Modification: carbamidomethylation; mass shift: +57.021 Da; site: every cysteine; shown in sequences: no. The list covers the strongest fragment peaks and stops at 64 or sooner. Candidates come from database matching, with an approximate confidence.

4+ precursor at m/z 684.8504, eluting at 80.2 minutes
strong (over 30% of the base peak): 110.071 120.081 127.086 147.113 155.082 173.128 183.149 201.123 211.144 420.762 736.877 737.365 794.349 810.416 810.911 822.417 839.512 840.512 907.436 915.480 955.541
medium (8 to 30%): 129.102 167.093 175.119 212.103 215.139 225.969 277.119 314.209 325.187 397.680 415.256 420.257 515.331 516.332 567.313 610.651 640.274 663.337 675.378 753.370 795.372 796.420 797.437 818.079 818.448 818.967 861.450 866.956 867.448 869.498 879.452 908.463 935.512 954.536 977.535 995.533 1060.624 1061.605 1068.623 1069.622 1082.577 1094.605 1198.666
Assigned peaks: 110.071 (imm H); 120.081 (imm F); 127.086 (a2); 129.102 (y1-H2O); 147.113 (y1); 155.082 (b2); 397.680 (b7^2); 610.651 (y15^3); 663.337 (y11^2); 736.877 (y12^2); 794.349 (b7); 810.416 (y13^2); 810.911 (y13^2 iso1); 822.417 (y7); 861.450 (y21^3); 866.956 (y14^2); 907.436 (b8); 915.480 (y15^2); 935.512 (y8); 1082.577 (y9)
Putative peptide: GPLEEMHIPLFFGWFLHSSVQHK
Confidence in the match: 99%
Mods: none; Formula: C131H186N32O31S; Precursor mass error: +1.5 ppm; Backbone bonds with an ion: 11 of 22; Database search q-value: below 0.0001; Taxon: Scophthalmus maximus; Order not fixed by the main ion series: G1-P2, L3-H7, G13-W14, H17-H22
Probable second peptide in the scan: SLLTPLNLEIDPNIQIVR/3 at m/z 683.40, with 175.119 (y1); 201.123 (b2); 314.209 (b3); 415.256 (b4); 515.331 (y4); 839.512 (y7); 954.536 (y8)

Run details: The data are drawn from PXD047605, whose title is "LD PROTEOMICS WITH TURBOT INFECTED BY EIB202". Species: Scophthalmus maximus. Experimental condition: material: liver lipid droplets; time: 48 hours post-injection; treatment: PBS injection (control). The sample was digested using trypsin. MS/MS on Q Exactive HF, fragmentation by HCD.